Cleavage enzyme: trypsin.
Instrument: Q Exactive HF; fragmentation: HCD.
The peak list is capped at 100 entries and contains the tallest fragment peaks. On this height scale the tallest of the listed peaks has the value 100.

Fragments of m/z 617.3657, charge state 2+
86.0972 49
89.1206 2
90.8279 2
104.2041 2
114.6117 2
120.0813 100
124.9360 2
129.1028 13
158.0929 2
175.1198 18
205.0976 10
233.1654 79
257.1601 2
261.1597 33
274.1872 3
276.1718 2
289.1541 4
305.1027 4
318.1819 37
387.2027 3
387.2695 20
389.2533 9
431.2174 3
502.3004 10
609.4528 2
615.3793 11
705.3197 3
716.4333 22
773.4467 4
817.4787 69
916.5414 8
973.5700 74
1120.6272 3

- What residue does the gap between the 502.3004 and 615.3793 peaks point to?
  Between the peaks lies a gap of 113.0789, matching leucine or isoleucine (L/I), for which the residue mass is 113.0841.

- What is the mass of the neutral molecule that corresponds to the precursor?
  Mass (neutral) 1232.717 Da, computed as (m/z − 1.00728) × 2.

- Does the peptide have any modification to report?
  No, there is none to report.

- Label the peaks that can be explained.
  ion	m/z
y1	175.1198
y2	274.1872
y3	387.2695
y4	502.3004
y5	615.3793
y6	716.4333
y7	817.4787
y8	916.5414
y9	973.5700
y10	1120.6272
b2	261.1597
b3	318.1819
y1-17	158.0929
y2-17	257.1601
a2	233.1654
internal FG	205.0976
internal TTLD	431.2174
imm L/I	86.0972
imm F	120.0813

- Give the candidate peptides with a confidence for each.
  #1 LFGVTTLDIVR (0.99)

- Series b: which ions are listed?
  b2 and b3.

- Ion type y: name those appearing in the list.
  y1, y2, y3, y4, y5, y6, y7, y8, y9 and y10.

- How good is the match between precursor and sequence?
  The calculated value is m/z 617.3637, and the resulting error is +3.2 ppm.

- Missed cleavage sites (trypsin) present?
  None present.